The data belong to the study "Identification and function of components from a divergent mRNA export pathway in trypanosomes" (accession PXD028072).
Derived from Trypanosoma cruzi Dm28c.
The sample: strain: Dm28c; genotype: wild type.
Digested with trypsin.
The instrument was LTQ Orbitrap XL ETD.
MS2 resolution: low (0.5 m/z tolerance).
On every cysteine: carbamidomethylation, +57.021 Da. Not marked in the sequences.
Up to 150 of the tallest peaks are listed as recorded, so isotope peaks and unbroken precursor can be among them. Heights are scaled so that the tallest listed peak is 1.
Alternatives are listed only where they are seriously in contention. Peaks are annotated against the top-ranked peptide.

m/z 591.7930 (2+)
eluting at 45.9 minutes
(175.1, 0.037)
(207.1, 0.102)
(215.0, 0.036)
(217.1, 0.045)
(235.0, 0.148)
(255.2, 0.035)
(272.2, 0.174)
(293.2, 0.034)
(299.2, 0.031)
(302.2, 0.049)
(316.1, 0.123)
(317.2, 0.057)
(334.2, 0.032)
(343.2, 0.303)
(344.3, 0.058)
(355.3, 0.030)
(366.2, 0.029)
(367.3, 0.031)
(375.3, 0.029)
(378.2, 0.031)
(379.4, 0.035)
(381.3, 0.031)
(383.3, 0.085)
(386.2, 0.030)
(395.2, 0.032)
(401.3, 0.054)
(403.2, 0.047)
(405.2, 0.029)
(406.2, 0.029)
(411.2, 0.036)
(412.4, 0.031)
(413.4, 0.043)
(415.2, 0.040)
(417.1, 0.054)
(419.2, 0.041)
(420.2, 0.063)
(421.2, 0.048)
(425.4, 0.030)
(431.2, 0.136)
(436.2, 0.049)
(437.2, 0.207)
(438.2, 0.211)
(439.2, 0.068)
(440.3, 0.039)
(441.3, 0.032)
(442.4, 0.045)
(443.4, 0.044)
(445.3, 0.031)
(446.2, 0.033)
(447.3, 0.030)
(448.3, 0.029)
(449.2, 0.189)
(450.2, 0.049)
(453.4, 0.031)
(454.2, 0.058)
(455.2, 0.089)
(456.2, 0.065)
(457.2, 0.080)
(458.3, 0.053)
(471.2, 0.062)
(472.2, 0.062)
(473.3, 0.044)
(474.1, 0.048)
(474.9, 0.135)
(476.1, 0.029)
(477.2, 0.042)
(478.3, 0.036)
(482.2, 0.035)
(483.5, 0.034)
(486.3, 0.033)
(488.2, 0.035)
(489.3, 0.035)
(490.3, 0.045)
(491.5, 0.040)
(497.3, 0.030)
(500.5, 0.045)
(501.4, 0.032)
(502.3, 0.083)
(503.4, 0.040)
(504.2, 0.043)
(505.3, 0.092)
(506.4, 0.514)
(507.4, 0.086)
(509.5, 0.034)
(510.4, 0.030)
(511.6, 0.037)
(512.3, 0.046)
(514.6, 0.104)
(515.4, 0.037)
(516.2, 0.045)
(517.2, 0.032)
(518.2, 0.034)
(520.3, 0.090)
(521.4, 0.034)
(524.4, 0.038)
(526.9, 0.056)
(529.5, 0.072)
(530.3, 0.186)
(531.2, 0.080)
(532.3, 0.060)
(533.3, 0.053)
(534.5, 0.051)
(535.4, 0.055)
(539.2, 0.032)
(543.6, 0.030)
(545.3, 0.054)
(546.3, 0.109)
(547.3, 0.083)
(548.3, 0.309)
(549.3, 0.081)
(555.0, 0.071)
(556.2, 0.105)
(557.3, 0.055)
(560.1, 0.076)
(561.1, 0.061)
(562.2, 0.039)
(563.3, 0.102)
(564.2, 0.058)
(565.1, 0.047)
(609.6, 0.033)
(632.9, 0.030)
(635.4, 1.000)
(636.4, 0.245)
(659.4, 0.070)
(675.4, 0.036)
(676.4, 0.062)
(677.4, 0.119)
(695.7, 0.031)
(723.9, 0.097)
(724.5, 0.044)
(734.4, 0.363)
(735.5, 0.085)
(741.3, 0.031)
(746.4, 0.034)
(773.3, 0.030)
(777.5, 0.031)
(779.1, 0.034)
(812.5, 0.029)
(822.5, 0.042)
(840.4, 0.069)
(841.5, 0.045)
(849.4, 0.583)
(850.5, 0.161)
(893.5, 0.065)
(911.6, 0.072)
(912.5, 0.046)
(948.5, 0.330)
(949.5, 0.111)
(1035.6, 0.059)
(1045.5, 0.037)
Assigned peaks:
y(1) +R 175.1
y(2) +P 272.2
y(3) +A 343.2
y(4) +Y 506.4
y(5) +E 635.4
y(6) +V 734.4
y(7) +D 849.4
y(8) +V 948.5
y(8)(2+) 474.9
y(9) +S 1035.6
b(2) +FS 235.0
b(3) +V 334.2
b(4) +D 449.2
b(5) +V 548.3
b(6) +E 677.4
b(7) +Y 840.4
y(4)-NH3 489.3
b(2)-H2O 217.1
b(3)-H2O 316.1
b(4)-H2O 431.2
b(5)-H2O 530.3
a(2) 207.1
a(5) 520.3
b(4) M+1 450.2
y(4) M+1 507.4
b(5)-H2O M+1 531.2
b(5) M+1 549.3
y(5) M+1 636.4
y(6) M+1 735.5
b(7) M+1 841.5
y(7) M+1 850.5
y(8) M+1 949.5
Best hit: FSVDVEYAPR, probability 0.99
PTMs: none
Precursor error: -0.2 ppm
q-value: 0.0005
Source protein: Uncharacterized protein (TCDM_06028, V5BCY2)
Location: 8-17
Order not shown by the fragments: none